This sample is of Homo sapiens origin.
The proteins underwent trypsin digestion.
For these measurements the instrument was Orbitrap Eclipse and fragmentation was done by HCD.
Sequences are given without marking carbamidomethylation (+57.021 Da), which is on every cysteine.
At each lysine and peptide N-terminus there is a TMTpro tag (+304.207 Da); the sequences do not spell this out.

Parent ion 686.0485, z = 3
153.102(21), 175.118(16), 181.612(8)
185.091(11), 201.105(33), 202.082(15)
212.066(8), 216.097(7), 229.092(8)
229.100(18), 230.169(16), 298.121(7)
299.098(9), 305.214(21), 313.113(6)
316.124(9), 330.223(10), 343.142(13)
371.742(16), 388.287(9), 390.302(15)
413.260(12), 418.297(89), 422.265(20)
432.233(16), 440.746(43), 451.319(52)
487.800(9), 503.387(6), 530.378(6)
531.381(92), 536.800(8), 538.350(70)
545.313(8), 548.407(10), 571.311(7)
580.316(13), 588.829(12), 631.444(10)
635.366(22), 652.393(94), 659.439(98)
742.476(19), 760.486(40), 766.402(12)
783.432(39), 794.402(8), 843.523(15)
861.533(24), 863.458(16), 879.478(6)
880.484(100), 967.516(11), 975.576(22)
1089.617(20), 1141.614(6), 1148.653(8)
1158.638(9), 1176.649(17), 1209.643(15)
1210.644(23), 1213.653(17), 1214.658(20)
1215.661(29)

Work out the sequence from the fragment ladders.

Precursor record: m/z 686.0485 | charge 3+ | neutral mass 2055.124 Da.

y ions, from the C-terminus, starting at water plus a proton (19.018):
y1 451.319: +432.301 = K(+304.21)
y2 538.350: +87.031 = S
y3 652.393: +114.043 = N
y4 783.432: +131.039 = M
y5 880.484: +97.052 = P
y6 967.516: +87.032 = S
How far from the last y ion to MH+? 1088.61 = a gap, not read here

Start at 1.007 (a proton) and follow the b series from the N-terminus:
b1 418.297: +417.290 = L/I with the terminal +304.21
b2 531.381: +113.084 = L/I
b3 659.439: +128.058 = Q
b4 760.486: +101.047 = T
b5 861.533: +101.047 = T
b6 975.576: +114.043 = N
b7 1089.617: +114.041 = N
b8 1176.649: +87.032 = S

The matched peptide reads LLQTTNNSPMNSK and has a calculated mass of 2055.128 Da. Note that the steps do not separate L from I.

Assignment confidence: firm
Assigned peaks:
ion	m/z
y1	451.32
y2	538.35
y3	652.39
y4	783.43
y5	880.48
y5^2	440.75
y6	967.52
b1	418.30
b2	531.38
b3	659.44
b4	760.49
b5	861.53
b6	975.58
b7	1089.62
b8	1176.65
y3-17	635.37
y4-17	766.40
y5-17	863.46
y5-17^2	432.23
b4-18	742.48
b5-18	843.52
b8-18	1158.64
a1	390.30
a2	503.39
a3	631.44
a8	1148.65
internal SP	185.09
internal PM-28	201.11
internal NS	202.08
internal TN	216.10
internal NN	229.09
internal PM	229.10
internal NNS	316.12
internal PMN	343.14
tag ion	305.21